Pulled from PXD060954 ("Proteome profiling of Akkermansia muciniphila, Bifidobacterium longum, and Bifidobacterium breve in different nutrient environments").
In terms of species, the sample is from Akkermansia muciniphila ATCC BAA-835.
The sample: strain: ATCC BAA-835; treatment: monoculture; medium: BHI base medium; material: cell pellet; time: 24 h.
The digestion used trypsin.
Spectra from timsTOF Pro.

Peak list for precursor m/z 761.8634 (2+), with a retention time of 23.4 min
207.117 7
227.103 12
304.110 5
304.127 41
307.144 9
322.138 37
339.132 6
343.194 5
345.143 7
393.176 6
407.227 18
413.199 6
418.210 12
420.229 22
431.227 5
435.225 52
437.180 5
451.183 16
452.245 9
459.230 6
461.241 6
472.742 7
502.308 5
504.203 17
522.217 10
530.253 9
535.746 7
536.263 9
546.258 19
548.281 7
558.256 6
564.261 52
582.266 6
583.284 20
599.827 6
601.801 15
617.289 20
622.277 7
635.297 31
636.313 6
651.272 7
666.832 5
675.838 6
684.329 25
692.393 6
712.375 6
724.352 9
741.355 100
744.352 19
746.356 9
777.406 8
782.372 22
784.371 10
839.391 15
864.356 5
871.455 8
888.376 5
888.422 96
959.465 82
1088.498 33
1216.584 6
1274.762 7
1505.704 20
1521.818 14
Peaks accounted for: 307.144 = y2; 420.229 = y3; 583.284 = y4; 684.329 = y5; 741.355 = y6; 888.422 = y7; 959.465 = y8; 1088.498 = y9; 322.138 = b3; 435.225 = b4; 564.261 = b5; 635.297 = b6; 782.372 = b7; 839.391 = b8; 1216.584 = b11; 535.746 = y9-H2O++; 304.127 = b3-H2O; 546.258 = b5-H2O; 617.289 = b6-H2O; 407.227 = a4; 437.180 = internal YLC[+57.0215]
Candidate peptides:
#1 SSFIEAFGTYLC[+57.0215]K (0.99)
Modifications: carbamidomethylation on C12
Monoisotopic mass: 1521.7174 Da
Precursor error: -3.4 ppm
Intensity explained: 66%
Bond coverage: 9 of 12
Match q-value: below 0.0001
Protein: LAO/AO transport system ATPase (Amuc_2020, B2UP59)
Position in protein: 75-87
Species: Akkermansia muciniphila
Order not shown by the fragments: S1-F3, C12-K13